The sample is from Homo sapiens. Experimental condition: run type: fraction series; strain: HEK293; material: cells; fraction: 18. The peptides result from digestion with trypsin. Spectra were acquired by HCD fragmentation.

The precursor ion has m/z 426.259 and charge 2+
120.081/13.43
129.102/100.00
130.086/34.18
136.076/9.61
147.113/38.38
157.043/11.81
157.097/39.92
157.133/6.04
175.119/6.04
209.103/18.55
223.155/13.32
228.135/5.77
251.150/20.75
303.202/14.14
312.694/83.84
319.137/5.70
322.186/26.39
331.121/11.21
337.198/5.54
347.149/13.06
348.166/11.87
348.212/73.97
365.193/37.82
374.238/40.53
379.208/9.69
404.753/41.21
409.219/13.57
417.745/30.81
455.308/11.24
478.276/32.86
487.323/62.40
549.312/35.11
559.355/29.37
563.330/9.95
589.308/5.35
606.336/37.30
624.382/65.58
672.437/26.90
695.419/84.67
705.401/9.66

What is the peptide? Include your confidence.
#1 (+43.01)-IAHLAGVK, probability 0.99

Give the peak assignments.
a1 129.10
y1-NH3 130.09
y1 147.11
b1 157.10
internal-AH 209.10
internal-HL-CO 223.16
b2 228.14
internal-HL 251.15
y3 303.20
y6^2+ 312.69
internal-AHL 322.19
a3 337.20
y7^2+ 348.21
b3 365.19
y4 374.24
internal-HLAG 379.21
p-NH3^2+ 417.75
b4 478.28
y5 487.32
b5 549.31
b6 606.34
y6 624.38
y7 695.42
b7 705.40

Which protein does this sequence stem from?
Nucleoprotein TPR (TPR, P12270), residues 1564 to 1571.

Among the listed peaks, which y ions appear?
y1, y3, y4, y5, y6 and y7.

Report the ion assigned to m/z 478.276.
m/z 478.276 = b4; the first 4 residues (IAHL), charge 1+.

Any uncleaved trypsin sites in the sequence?
Missed sites: 0.